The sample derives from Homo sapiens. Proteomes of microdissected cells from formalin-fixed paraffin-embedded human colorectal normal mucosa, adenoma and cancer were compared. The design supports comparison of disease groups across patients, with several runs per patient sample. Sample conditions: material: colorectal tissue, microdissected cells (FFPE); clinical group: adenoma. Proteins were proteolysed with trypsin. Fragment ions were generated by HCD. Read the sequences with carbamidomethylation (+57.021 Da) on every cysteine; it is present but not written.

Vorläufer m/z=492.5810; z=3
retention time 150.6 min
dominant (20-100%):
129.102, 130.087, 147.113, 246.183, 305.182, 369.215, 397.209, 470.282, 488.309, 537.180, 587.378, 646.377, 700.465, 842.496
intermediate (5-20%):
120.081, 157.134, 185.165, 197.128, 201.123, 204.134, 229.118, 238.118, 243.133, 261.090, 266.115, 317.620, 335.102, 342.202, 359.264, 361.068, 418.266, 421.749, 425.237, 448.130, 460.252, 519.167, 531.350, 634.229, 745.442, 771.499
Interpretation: SCSMAPPVDLLTGK (prob. 0.99)
Modified residues: only the fixed ones
Elemental formula: C62H106N16O21S2
Share of listed intensity explained: 50%
Protein: Hephaestin (HEPH, Q9BQS7)
Location: 365-378
Observed mass: 1474.721 Da
Residues whose order the peaks leave open: S1-S3, M4-A5
Matched peaks: 129.102 y1-H2O, 130.087 y1-NH3, 147.113 y1, 197.128 int. PV, 201.123 y4-NH3²⁺, 204.134 y2, 229.118 int. DL, 305.182 y3, 335.102 b3, 342.202 int. DLL, 418.266 y4, 421.749 y8²⁺, 425.237 int. PVDL, 448.130 b4-H2O, 470.282 y9²⁺, 519.167 b5-H2O, 531.350 y5, 537.180 b5, 634.229 b6, 646.377 y6, 745.442 y7, 842.496 y8